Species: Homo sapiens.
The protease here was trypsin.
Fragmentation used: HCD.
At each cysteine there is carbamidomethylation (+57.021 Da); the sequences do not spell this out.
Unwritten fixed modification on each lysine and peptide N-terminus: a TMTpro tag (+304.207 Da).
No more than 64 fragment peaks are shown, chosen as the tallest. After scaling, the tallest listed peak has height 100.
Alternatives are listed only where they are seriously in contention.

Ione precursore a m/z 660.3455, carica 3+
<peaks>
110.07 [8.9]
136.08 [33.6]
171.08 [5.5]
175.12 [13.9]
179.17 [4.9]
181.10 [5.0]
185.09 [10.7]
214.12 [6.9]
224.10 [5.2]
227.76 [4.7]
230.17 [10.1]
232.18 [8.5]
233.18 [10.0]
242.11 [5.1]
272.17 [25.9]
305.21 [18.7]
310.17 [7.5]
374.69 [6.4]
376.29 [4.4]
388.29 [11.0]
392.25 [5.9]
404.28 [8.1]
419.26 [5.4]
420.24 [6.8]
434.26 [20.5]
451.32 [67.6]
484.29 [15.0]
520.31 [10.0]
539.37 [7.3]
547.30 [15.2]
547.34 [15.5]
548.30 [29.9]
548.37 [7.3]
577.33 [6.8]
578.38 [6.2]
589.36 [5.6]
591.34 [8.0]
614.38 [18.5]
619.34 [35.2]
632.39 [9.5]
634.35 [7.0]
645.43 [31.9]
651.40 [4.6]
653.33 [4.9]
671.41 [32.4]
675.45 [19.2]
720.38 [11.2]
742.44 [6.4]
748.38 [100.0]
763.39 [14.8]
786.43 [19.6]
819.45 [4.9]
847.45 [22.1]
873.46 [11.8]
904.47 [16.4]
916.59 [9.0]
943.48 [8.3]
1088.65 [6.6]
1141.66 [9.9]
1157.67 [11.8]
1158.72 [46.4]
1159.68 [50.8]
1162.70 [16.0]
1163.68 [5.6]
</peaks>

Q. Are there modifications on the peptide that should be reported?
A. Yes, specifically deamidation on N10.

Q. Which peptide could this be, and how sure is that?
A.
- ENAEVGTTSN(deam)GYK 99%

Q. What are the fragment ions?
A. 451.32 = y1 | 614.38 = y2 | 671.41 = y3 | 786.43 = y4 | 873.46 = y5 | 434.26 = b1 | 548.30 = b2 | 619.34 = b3 | 748.38 = b4 | 847.45 = b5 | 904.47 = b6 | 520.31 = a2 | 591.34 = a3 | 720.38 = a4 | 819.45 = a5 | 136.08 = Y immonium | 305.21 = whole tag

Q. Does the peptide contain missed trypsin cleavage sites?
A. None were missed.

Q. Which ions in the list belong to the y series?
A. y1, y2, y3, y4 and y5.

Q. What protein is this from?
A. Desmocollin-2 (DSC2, Q02487), residues 482 to 494.

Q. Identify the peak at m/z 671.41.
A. The m/z 671.41 peak is y3, meaning the last 3 residues (GYK), charge 1+.